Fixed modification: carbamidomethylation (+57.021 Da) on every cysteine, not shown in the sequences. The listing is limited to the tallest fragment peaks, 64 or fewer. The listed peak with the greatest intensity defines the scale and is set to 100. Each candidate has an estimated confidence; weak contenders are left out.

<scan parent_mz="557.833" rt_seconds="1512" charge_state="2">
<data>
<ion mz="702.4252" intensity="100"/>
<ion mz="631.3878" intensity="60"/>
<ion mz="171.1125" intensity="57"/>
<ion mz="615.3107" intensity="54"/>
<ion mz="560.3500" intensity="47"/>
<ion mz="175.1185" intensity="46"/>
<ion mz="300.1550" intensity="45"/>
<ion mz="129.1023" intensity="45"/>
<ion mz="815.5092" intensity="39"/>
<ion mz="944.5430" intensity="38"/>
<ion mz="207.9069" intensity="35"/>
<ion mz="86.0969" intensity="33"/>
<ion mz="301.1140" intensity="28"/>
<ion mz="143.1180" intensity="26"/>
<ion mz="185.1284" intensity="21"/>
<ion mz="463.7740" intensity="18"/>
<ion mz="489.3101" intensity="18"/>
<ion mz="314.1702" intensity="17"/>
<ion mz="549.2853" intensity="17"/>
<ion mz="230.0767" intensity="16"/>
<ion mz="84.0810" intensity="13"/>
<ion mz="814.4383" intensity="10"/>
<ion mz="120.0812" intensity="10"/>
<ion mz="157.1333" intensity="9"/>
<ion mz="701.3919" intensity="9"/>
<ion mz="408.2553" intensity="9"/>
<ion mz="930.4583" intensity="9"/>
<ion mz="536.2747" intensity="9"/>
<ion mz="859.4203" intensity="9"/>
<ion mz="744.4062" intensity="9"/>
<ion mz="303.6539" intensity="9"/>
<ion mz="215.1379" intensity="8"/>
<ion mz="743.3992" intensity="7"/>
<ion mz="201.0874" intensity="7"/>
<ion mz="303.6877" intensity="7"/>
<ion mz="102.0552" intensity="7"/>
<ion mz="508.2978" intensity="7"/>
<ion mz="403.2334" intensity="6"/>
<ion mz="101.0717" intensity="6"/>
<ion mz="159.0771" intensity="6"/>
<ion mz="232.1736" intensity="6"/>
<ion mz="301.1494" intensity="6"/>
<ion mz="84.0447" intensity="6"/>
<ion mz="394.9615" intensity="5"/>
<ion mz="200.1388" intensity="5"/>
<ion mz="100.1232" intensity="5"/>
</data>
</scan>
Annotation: 175.1185 y1; 489.3101 y4; 560.3500 y5; 631.3878 y6; 702.4252 y7; 815.5092 y8; 408.2553 y8++; 944.5430 y9; 508.2978 y10++; 171.1125 b2; 300.1550 b3; 463.7740 y9-H2O++; 143.1180 a2; 157.1333 internal LA-CO; 159.0771 internal AS; 185.1284 internal LA; 201.0874 internal AE; 301.1494 internal AAAS; 314.1702 internal AEL; 84.0447 immonium E-H2O; 84.0810 immonium K-NH3; 86.0969 immonium L/I; 102.0552 immonium E
Top candidate: VAELAAASVKR
Match confidence: 0.99
Modified residues: none | Matched intensity: 66% | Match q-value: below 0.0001 | Precursor neutral mass: 1113.651 Da

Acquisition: The biological source of the sample is Burkholderia sp. H5.7(2011). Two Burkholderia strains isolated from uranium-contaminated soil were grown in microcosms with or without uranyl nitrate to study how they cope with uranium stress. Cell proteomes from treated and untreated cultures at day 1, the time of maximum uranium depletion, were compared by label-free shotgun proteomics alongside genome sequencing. The sample: strain: SRS-46; genome: SAMN08567954; material: cells; treatment: untreated (no uranium); dose: 0 µM uranium; time: 1 day; medium: 4 M medium with 0.04% yeast extract. Proteins were digested with trypsin. Measurements were performed with Q Exactive as the instrument.